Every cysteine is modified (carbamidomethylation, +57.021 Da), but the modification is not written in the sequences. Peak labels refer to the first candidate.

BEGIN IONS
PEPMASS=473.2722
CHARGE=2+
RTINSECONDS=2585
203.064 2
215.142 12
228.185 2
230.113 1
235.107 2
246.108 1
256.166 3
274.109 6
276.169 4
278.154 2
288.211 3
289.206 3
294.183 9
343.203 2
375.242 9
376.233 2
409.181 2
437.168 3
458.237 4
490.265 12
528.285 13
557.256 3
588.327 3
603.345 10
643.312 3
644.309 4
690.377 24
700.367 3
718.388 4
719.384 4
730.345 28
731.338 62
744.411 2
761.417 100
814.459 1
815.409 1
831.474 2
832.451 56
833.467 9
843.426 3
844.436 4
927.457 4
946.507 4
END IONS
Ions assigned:
| m/z | ion |
|---|---|
| 230.113 | internal AAS |
| 256.166 | b3 |
| 343.203 | b4 |
| 375.242 | y3 |
| 490.265 | y4 |
| 603.345 | y5 |
| 690.377 | y6 |
| 761.417 | y7 |
| 832.451 | y8 |
Possible identities:
* IAASLDSLR [very strong, 99%]
Calculated monoisotopic mass: 944.5291 Da
Precursor error: +0.8 ppm
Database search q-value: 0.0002
Precursor neutral mass: 944.530 Da
Residues whose order the peaks leave open: S7-R9
Likely also present: TLSDAYFK, 2+, precursor 472.74. Ions: y2 294.183, y4 528.285, y5 643.312, y6 730.345, y7 843.426

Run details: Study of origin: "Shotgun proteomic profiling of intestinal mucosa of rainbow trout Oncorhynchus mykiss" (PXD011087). Organism: Oncorhynchus mykiss. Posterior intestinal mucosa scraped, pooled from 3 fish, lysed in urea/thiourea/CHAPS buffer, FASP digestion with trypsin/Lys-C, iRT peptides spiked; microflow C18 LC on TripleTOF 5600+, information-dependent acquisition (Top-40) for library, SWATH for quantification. Experimental condition: material: posterior intestinal mucosa; treatment: mock exposure (sterile tryptic soya broth); time: 3 days post exposure; extract: FASP tryptic digest. Digestion of the proteins employed trypsin. Acquisition was done on TripleTOF 5600.